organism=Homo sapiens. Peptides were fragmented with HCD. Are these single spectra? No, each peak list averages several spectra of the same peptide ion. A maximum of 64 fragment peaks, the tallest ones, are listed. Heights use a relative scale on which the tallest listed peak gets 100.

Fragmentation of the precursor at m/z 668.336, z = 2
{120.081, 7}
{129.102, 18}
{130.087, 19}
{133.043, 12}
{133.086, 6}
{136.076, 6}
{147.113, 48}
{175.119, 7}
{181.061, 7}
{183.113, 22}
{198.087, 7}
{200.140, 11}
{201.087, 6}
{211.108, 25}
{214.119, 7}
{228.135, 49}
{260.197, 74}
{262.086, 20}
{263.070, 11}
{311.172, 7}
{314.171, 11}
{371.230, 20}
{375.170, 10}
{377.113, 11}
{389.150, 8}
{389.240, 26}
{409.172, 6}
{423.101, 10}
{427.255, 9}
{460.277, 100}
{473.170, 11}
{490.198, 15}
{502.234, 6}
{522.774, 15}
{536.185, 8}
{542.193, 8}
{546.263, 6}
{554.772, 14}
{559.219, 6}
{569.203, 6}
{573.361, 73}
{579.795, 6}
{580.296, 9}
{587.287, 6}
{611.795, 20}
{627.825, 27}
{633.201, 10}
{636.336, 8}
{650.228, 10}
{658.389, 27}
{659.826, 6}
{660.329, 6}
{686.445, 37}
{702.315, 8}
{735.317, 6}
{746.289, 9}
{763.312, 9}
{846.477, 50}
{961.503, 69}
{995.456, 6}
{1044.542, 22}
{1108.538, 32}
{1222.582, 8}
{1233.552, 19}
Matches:
* LNM[Oxidation]DC[Carbamidomethyl]IIAEIK [0.99]
Mods: oxidation on M3 and carbamidomethylation on C5
Monoisotopic mass: 1334.6574 Da
Matched intensity: 84%
Order not fixed by the main ion series: none
Ion assignments:
{120.081, 7} = unknown
{129.102, 18} = y1-H2O
{130.087, 19} = y1-NH3
{133.043, 12} = C(cam) immonium
{133.086, 6} = unknown
{136.076, 6} = unknown
{147.113, 48} = y1
{175.119, 7} = unknown
{181.061, 7} = unknown
{183.113, 22} = unknown
{198.087, 7} = unknown
{200.140, 11} = a2
{201.087, 6} = internal-AE
{211.108, 25} = b2-NH3
{214.119, 7} = unknown
{228.135, 49} = b2
{260.197, 74} = y2
{262.086, 20} = internal-NM[Oxidation]
{263.070, 11} = internal-M[Oxidation]D
{311.172, 7} = b3-CH4SO
{314.171, 11} = internal-IAE
{371.230, 20} = y3-H2O
{375.170, 10} = b3
{377.113, 11} = internal-NM[Oxidation]D
{389.150, 8} = internal-DC[Carbamidomethyl]I
{389.240, 26} = y3
{409.172, 6} = unknown
{423.101, 10} = internal-M[Oxidation]DC[Carbamidomethyl]
{427.255, 9} = internal-IIAE
{460.277, 100} = y4
{473.170, 11} = b4-NH3
{490.198, 15} = b4
{502.234, 6} = internal-DC[Carbamidomethyl]II
{522.774, 15} = y9-CH4SO^2
{536.185, 8} = internal-M[Oxidation]DC[Carbamidomethyl]I
{542.193, 8} = unknown
{546.263, 6} = y9-NH3^2
{554.772, 14} = y9^2
{559.219, 6} = unknown
{569.203, 6} = unknown
{573.361, 73} = y5
{579.795, 6} = y10-CH4SO^2
{580.296, 9} = y10-CH4SO^2 isotope
{587.287, 6} = unknown
{611.795, 20} = y10^2
{627.825, 27} = unknown
{633.201, 10} = b5-NH3
{636.336, 8} = parent-CH4SO^2
{650.228, 10} = b5
{658.389, 27} = unknown
{659.826, 6} = parent-NH3^2
{660.329, 6} = parent-NH3^2 isotope
{686.445, 37} = y6
{702.315, 8} = unknown
{735.317, 6} = a6
{746.289, 9} = b6-NH3
{763.312, 9} = b6
{846.477, 50} = y7
{961.503, 69} = y8
{995.456, 6} = unknown
{1044.542, 22} = y9-CH4SO
{1108.538, 32} = y9
{1222.582, 8} = y10
{1233.552, 19} = unknown